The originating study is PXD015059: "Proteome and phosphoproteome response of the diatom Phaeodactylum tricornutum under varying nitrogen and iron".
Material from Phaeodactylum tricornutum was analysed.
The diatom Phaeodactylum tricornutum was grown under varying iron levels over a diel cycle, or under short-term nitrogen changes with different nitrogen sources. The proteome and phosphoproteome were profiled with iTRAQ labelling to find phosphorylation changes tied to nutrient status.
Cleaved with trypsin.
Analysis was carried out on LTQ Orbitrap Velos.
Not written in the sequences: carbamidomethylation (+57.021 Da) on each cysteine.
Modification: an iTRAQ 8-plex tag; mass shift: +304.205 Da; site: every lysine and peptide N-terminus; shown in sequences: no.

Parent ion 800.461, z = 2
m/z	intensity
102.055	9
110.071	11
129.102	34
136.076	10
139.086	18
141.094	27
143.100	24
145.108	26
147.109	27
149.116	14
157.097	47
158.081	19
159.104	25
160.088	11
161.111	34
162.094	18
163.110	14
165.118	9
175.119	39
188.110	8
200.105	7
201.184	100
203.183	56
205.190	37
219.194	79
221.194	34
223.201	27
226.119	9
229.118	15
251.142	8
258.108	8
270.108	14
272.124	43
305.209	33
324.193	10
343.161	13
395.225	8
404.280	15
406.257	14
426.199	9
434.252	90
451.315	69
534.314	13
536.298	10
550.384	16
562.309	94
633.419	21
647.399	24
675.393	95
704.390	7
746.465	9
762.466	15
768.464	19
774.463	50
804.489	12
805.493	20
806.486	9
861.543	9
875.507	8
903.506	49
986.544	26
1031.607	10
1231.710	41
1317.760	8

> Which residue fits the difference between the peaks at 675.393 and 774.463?
The difference is 99.070, which corresponds to valine (V), residue mass 99.068.

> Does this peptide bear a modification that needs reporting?
Yes. Modification list: oxidation on M6.

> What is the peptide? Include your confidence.
EQLVEM(+15.99)VK (prob. 0.99)

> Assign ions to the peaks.
451.315 is y1, 550.384 is y2, 434.252 is b1, 562.309 is b2, 675.393 is b3, 774.463 is b4, 903.506 is b5, 633.419 is y3-CH4SO, 762.466 is y4-CH4SO, 986.544 is b6-CH4SO, 406.257 is a1, 534.314 is a2, 647.399 is a3, 746.465 is a4, 875.507 is a5, 768.464 is parent-CH4SO 2+, 102.055 is immonium E, 305.209 is intact tag

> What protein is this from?
Aminotransferase class I/classII large domain-containing protein (PHATRDRAFT_22909, B7G959), residues 232 to 239.